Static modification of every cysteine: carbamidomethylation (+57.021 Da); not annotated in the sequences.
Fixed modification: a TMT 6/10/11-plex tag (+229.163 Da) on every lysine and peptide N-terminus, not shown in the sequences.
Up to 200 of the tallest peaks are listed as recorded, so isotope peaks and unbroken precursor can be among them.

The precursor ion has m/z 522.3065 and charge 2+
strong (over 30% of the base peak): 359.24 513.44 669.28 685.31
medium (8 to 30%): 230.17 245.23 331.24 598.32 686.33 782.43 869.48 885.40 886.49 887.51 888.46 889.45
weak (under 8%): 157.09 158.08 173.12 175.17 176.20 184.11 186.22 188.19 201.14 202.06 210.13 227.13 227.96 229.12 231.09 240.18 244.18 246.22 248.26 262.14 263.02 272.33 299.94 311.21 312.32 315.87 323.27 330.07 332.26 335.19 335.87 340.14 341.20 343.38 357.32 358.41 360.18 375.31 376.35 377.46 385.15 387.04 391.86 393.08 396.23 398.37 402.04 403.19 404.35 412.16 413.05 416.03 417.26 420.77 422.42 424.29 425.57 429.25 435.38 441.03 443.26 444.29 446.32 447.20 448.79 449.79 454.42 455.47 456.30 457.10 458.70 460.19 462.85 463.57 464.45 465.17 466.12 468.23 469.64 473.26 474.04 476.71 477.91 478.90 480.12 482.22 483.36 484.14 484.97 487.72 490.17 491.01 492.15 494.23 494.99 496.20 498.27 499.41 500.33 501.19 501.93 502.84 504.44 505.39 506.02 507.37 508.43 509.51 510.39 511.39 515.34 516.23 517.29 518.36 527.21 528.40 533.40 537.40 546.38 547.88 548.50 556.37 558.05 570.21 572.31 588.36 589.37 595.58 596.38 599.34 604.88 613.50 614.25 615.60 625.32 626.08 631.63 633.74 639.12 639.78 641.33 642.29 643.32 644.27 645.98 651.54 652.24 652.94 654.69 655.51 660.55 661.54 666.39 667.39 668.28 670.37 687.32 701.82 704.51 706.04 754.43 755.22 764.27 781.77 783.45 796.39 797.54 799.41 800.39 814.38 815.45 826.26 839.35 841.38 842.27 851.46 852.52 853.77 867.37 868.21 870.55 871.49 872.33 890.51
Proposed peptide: EPAAAISR
Posterior probability: 99%
PTMs: only the fixed ones | Calculated mass: 1042.5974 Da | Mass error: +1.0 ppm | Share of listed intensity explained: 62% | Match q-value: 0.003 | Stretches of unproven order: P2-A3
Labelled peaks:
mz,ion
685.31,y7
359.24,b1
513.44,precursor-H2O^2+
669.28,b5
331.24,a1
686.33,y7 iso1
782.43,b6
869.48,b7
598.32,b4
670.37,b5 iso1
175.17,y1
360.18,b1 iso1
783.45,b6 iso1
870.55,b7 iso1
599.34,b4 iso1
158.08,y1-NH3
667.39,y7-H2O
851.46,b7-H2O
446.32,y4
517.29,y5
852.52,b7-H2O iso1
447.20,y4 iso1
518.36,y5 iso1

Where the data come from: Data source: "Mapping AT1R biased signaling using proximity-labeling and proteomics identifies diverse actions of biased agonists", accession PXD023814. The analysed material came from Homo sapiens. Conditions of this sample: material: cells (streptavidin-enriched proximity-labeled proteins); genotype: doxycycline-inducible AT1R-APEX overexpression; extract: biotin-streptavidin enrichment; method: TMT multiplexed labeling, Orbitrap. Digestion enzyme: trypsin. MS2 fragmentation method: CID. Expect fragment mass errors of up to 0.5 m/z.